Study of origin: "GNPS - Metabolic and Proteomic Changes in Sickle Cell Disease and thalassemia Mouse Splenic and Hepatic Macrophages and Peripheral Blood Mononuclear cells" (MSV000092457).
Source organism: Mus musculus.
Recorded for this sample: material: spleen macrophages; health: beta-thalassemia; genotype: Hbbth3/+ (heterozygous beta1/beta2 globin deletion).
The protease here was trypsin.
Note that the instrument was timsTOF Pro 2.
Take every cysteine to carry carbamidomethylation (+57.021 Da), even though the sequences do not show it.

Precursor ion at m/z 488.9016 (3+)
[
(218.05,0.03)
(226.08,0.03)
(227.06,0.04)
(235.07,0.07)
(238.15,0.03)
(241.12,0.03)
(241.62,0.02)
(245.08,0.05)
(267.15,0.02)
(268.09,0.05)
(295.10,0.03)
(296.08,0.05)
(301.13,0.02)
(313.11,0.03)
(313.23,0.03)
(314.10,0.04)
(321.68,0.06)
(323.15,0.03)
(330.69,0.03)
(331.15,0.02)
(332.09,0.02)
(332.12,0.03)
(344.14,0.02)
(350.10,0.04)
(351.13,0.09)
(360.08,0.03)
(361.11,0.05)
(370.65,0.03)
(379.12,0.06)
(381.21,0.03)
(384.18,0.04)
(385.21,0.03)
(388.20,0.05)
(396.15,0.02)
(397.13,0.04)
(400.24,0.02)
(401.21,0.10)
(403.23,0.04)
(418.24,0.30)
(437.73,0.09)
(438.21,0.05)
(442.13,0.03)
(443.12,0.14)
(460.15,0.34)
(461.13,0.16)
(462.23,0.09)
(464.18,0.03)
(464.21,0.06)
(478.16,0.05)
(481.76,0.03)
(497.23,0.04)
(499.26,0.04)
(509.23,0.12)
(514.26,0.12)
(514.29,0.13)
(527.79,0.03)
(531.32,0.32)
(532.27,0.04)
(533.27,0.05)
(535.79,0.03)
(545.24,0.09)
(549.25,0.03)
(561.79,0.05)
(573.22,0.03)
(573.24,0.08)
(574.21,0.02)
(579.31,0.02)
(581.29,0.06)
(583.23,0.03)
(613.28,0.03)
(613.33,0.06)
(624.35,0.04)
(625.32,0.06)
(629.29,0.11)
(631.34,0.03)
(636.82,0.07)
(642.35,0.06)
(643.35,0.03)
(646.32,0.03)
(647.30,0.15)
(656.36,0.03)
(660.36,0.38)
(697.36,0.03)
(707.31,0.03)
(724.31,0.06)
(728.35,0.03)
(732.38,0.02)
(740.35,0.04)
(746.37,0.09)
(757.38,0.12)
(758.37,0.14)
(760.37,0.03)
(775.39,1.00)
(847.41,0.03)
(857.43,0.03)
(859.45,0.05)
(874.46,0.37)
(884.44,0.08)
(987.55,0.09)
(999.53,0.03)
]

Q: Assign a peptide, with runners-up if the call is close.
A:
  QDSM[+15.9949]LVDELRDK (confidence 99%)

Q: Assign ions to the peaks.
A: 226.08: b2-H2O, 227.06: b2-NH3, 235.07: int(SM[+15.9949]), 245.08: int(DE), 313.11: b3-H2O, 314.10: b3-NH3, 321.68: y5-H2O^2, 330.69: y5^2, 388.20: y6^2, 400.24: y3-H2O, 401.21: y3-NH3, 418.24: y3, 437.73: y7^2, 460.15: b4-H2O, 461.13: b4-NH3, 478.16: b4, 514.26: int(DELR), 514.29: y4-NH3, 531.32: y4, 573.24: b5-H2O, 574.21: b5-NH3, 642.35: y5-H2O, 643.35: y5-NH3, 660.36: y5, 757.38: y6-H2O, 758.37: y6-NH3, 775.39: y6, 857.43: y7-NH3, 874.46: y7, 987.55: y8

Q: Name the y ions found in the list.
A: y3, y4, y5, y6, y7 and y8.

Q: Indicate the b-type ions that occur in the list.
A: b4.